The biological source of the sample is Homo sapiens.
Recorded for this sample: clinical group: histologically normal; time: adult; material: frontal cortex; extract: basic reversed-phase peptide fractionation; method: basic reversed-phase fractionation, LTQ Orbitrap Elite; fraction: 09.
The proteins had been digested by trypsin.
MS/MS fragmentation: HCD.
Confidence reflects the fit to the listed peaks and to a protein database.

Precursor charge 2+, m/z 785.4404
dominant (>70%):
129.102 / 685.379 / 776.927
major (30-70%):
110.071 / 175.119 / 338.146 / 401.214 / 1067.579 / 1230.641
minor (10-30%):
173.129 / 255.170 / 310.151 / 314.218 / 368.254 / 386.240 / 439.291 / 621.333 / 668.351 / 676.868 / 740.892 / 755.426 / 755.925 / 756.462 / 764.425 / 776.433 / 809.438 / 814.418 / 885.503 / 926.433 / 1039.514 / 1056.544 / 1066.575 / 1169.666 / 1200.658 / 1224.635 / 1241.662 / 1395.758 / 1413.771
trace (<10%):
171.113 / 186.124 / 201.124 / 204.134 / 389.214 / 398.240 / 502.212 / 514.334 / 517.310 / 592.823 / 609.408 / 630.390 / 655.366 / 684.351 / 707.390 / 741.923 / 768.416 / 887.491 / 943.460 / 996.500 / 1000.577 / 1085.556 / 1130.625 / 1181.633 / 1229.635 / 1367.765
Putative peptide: SIKGKLEEQRPER - near certain
PTMs: none
Elemental formula: C66H116N22O22
Theoretical neutral mass: 1568.8635 Da
Share of listed intensity explained: 53%
Backbone bonds with an ion: 10 of 12
Protein: Translationally-controlled tumor protein (TPT1, P13693)
Location: 98-110
Measured neutral mass: 1568.866 Da
Peak annotations: y(1) at 175.12, y(3) at 401.21, y(5) at 685.38, y(6) at 814.42, y(7) at 943.46, y(8) at 1056.54, y(9)++ at 592.82, y(10) at 1241.66, y(10)++ at 621.33, y(12)++ at 741.92, b(2) at 201.12, b(4) at 386.24, b(5) at 514.33, b(7) at 756.46, b(8) at 885.50, b(10) at 1169.67, b(12) at 1395.76, y(5)-NH3 at 668.35, y(7)-NH3 at 926.43, y(8)-NH3 at 1039.51, y(10)-NH3 at 1224.64, y(11)-NH3++ at 676.87, b(6)-H2O at 609.41, a(2) at 173.13, a(12) at 1367.77, precursor-H2O++ at 776.43, precursor-NH3++ at 776.93, KG internal at 186.12, KGK internal at 314.22